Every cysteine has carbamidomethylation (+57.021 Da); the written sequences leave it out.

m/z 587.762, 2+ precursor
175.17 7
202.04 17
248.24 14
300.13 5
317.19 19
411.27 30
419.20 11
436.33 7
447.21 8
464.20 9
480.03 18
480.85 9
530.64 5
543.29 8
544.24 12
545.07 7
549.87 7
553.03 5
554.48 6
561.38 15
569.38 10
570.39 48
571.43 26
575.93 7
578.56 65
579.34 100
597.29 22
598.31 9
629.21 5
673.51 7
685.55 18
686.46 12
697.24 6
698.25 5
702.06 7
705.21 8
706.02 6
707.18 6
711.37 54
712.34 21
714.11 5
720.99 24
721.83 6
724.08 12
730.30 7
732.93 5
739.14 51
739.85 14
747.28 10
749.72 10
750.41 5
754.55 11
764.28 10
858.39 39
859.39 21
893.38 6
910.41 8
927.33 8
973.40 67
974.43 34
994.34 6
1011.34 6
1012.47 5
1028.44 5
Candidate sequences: {"SNDFNWYTK": 0.99}
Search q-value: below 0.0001
Observed mass: 1173.509 Da
Annotation:
- y2, 248.24
- y3, 411.27
- y4, 597.29
- y5, 711.37
- y6, 858.39
- y7, 973.40
- y8++, 544.24
- b2, 202.04
- b3, 317.19
- b4, 464.20
- b6, 764.28
- b7, 927.33
- b8, 1028.44
- b3-NH3, 300.13
- b4-NH3, 447.21
- b6-NH3, 747.28
- b7-NH3, 910.41
- b8-NH3, 1011.34
- p-H2O++, 578.56
- y4 isotope, 598.31
- y5 isotope, 712.34
- y6 isotope, 859.39
- y7 isotope, 974.43
- b8-NH3 isotope, 1012.47

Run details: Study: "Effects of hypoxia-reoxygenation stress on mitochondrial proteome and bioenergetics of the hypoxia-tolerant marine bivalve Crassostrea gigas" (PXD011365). This one is from Magallana gigas. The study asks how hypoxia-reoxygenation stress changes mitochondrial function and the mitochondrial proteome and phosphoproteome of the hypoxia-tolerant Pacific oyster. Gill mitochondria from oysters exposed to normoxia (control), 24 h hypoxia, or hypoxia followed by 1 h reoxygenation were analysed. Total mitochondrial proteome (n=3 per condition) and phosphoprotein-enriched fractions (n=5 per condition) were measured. Sample details: material: gill mitochondria; extract: phosphoprotein-enriched mitochondrial proteins. enzyme=trypsin. The fragment scans are low resolution (about ±0.5 m/z).